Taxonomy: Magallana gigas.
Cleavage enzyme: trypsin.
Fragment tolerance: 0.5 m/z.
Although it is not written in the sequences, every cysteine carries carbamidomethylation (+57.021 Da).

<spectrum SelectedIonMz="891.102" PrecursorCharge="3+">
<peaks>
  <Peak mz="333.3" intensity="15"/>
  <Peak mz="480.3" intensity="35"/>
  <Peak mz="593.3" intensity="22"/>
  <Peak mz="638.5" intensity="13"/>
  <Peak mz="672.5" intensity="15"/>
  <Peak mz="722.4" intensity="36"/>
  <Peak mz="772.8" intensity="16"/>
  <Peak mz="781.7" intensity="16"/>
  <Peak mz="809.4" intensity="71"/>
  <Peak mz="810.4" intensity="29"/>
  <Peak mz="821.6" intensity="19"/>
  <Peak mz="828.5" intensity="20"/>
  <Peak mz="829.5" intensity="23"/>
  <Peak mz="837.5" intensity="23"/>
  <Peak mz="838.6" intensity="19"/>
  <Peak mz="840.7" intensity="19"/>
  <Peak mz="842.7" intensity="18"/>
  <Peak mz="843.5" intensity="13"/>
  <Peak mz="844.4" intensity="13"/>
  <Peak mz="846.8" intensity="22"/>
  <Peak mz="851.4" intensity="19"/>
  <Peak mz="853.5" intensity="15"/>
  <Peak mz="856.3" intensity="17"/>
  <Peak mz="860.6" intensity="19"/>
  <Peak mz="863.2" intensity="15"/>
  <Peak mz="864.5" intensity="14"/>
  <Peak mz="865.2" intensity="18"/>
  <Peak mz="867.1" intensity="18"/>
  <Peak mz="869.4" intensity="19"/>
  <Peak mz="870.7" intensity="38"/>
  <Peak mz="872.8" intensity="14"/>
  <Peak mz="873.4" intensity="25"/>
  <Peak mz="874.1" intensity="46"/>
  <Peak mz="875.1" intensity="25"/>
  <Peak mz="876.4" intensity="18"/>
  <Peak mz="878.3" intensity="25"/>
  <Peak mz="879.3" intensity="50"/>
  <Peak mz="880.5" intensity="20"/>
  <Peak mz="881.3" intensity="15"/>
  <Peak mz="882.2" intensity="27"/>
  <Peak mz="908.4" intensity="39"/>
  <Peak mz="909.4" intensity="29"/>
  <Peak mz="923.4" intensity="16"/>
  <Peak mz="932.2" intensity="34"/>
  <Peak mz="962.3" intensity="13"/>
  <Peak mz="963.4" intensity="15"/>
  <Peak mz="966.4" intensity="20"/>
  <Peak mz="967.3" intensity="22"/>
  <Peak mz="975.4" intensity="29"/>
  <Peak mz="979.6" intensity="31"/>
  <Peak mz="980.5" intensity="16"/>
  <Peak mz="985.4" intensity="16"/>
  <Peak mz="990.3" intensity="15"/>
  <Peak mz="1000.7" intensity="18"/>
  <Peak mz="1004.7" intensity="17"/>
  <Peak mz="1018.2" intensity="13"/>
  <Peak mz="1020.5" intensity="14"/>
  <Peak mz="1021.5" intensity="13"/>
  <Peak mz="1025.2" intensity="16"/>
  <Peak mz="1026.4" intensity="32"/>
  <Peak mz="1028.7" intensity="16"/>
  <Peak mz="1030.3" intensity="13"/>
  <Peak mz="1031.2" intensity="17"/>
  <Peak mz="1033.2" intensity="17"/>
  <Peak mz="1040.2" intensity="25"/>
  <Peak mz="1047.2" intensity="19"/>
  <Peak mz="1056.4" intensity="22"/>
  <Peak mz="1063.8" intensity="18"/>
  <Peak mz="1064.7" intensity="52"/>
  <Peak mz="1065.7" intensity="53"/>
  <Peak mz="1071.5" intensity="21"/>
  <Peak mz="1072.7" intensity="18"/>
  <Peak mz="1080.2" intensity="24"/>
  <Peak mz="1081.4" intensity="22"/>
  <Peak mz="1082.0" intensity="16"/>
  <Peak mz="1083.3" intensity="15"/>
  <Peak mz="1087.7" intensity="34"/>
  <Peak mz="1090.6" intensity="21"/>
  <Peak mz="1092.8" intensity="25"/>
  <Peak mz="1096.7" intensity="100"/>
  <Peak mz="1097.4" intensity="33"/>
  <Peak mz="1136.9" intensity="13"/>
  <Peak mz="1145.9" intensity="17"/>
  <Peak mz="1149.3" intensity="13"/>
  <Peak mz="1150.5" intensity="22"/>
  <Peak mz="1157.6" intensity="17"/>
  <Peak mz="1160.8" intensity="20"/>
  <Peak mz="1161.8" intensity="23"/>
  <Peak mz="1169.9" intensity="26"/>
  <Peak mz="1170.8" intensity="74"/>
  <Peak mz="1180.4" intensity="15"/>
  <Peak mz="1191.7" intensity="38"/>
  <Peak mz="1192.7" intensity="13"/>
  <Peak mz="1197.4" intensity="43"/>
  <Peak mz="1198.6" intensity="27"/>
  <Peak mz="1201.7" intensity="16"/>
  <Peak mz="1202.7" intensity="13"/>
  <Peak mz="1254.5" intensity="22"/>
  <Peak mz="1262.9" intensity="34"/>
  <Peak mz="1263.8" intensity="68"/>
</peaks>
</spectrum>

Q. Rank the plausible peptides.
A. DGVLKPTQMGTQSMSMAVSELFWK
Reliability: 0.99

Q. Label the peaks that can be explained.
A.
333.3  y2
480.3  y3
593.3  y4
672.5  b13 2+
722.4  y5
781.7  b15 2+
809.4  y6
810.4  y6 M+1
851.4  y15 2+
908.4  y7
909.4  y7 M+1
932.2  b18 2+
975.4  b19 2+
979.6  y8
980.5  y8 M+1
1040.2  b20 2+
1080.2  y19 2+
1087.7  b21-H2O 2+
1096.7  b21 2+
1262.9  b23 2+

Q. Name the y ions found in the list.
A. y2, y3, y4, y5, y6, y7, y8, y15 and y19.